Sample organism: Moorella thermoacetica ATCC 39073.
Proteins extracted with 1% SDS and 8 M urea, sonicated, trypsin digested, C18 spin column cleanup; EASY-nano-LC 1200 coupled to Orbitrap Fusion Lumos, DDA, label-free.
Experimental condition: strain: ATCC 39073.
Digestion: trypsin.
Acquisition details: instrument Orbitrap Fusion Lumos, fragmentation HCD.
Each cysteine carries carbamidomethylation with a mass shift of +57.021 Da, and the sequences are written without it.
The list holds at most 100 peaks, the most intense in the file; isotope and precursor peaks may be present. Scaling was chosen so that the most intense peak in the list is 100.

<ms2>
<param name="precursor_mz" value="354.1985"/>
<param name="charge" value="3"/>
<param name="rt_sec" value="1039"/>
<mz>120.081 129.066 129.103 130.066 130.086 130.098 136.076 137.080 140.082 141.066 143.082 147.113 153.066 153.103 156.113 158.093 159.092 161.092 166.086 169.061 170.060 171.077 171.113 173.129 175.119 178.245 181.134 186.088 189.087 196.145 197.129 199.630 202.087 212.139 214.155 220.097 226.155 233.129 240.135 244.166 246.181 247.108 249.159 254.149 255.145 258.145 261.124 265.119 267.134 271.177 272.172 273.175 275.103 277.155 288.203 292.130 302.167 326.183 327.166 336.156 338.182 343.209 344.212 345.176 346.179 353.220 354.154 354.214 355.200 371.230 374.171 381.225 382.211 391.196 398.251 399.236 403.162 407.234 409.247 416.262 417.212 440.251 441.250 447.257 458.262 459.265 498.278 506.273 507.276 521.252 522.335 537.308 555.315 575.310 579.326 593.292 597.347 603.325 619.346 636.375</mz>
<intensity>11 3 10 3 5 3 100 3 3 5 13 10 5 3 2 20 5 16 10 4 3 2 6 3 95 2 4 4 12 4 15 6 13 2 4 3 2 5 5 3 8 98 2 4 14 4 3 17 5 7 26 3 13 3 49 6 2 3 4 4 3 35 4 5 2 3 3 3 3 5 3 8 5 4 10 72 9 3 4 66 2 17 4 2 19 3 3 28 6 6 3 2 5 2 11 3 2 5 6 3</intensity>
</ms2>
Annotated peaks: 136.076 [Imm-Y], 137.080 [Imm-Y M+1], 158.093 [y1-NH3], 175.119 [y1], 240.135 [b2-H2O], 255.145 [y2-NH3], 258.145 [b2], 272.172 [y2], 273.175 [y2 M+1], 302.167 [y5++], 326.183 [y3-NH3], 343.209 [y3], 344.212 [y3 M+1], 371.230 [b3], 440.251 [b4-H2O], 441.250 [b4-H2O M+1], 458.262 [b4], 459.265 [b4 M+1], 506.273 [y4], 507.276 [y4 M+1], 537.308 [b5-H2O], 555.315 [b5], 603.325 [y5]
Matches:
1) KELSPYAPR: 99%
Formula: C48H77N13O14
Calculated monoisotopic mass: 1059.5713 Da
Mass error: +2.2 ppm
Order taken from the database: K1-E2